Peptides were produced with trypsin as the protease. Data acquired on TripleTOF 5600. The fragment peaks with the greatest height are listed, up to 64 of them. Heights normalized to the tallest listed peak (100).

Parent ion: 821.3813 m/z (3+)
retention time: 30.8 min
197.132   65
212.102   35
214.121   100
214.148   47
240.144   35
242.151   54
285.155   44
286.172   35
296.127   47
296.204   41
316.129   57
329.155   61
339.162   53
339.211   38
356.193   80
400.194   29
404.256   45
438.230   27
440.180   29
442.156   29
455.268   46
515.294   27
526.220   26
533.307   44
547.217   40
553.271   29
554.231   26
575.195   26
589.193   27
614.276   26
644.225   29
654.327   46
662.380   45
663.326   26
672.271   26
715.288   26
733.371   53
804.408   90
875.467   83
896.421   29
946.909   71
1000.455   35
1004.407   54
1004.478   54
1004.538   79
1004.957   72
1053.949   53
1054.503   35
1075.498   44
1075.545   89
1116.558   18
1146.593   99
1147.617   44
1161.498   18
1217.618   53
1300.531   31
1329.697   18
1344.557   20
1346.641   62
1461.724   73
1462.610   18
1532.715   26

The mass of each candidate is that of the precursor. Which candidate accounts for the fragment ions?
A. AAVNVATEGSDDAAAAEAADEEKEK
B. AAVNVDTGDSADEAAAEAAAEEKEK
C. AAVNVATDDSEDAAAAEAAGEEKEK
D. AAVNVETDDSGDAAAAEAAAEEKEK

Candidate B: AAVNVDTGDSADEAAAEAAAEEKEK.

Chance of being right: 0.99
Fragment assignments: int VN = 214.121 | a3 = 214.148 | b3 = 242.151 | int AVN = 285.155 | b4-NH3 = 339.162 | b4 = 356.193 | y3 = 404.256 | y8++ = 438.230 | b5 = 455.268 | y4-H2O = 515.294 | y4 = 533.307 | b6-NH3 = 553.271 | b7-NH3 = 654.327 | y6 = 733.371 | y7 = 804.408 | y8 = 875.467 | y18++ = 896.421 | y19++ = 946.909 | y20++ = 1004.407 | y9 = 1004.478 | y21++ = 1053.949 | y10 = 1075.545 | y11 = 1146.593 | y12 = 1217.618 | y13 = 1346.641 | y14 = 1461.724 | y15 = 1532.715